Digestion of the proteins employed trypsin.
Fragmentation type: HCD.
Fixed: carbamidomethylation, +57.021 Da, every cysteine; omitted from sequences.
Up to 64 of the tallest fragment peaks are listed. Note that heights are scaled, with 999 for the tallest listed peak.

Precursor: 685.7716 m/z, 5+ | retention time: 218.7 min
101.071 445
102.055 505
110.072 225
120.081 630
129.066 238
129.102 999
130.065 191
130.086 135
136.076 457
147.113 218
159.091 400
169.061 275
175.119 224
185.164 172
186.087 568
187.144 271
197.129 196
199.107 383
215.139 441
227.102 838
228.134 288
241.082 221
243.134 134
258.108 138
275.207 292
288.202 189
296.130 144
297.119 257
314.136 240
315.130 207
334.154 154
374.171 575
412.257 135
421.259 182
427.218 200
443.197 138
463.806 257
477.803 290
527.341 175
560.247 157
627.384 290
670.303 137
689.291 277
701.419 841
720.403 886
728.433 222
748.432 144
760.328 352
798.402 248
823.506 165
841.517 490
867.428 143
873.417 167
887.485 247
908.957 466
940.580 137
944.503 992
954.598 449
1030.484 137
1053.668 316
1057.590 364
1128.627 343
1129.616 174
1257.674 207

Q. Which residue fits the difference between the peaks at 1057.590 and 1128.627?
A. The spacing comes out at 71.037. That corresponds to alanine (A), residue mass 71.037.

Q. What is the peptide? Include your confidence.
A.
  KGKAEITLLVQGQELPEFWEALGGEPSEIKK (high)

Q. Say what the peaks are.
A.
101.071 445 immonium Q
102.055 505 immonium E
110.072 225 none
120.081 630 immonium F
129.066 238 none
129.102 999 y1-H2O
130.065 191 none
130.086 135 y1-NH3
136.076 457 none
147.113 218 y1
159.091 400 immonium W
169.061 275 none
175.119 224 none
185.164 172 none
186.087 568 none
187.144 271 none
197.129 196 none
199.107 383 none
215.139 441 none
227.102 838 none
228.134 288 int(LGG)
241.082 221 none
243.134 134 none
258.108 138 none
275.207 292 y2
288.202 189 none
296.130 144 none
297.119 257 int(GQE-H2O)
314.136 240 int(EPS)
315.130 207 int(GQE)
334.154 154 none
374.171 575 int(PEF)
412.257 135 b8-H2O++
421.259 182 b8++
427.218 200 int(PSEI)
443.197 138 none
463.806 257 none
477.803 290 b9++
527.341 175 b10++
560.247 157 int(PEFW)
627.384 290 b6
670.303 137 none
689.291 277 int(PEFWE)
701.419 841 y6
720.403 886 none
728.433 222 b7
748.432 144 b14++
760.328 352 int(PEFWEA)
798.402 248 none
823.506 165 b8-H2O
841.517 490 b8
867.428 143 none
873.417 167 none
887.485 247 y8
908.957 466 y16++
940.580 137 none
944.503 992 y9
954.598 449 b9
1030.484 137 none
1053.668 316 b10
1057.590 364 y10
1128.627 343 y11
1129.616 174 none
1257.674 207 y12

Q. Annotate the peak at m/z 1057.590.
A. m/z 1057.590 = y10; the last 10 residues (LGGEPSEIKK), charge 1+.

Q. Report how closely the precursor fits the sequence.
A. The theoretical value, m/z 685.7731, yields a relative error of -2.1 ppm.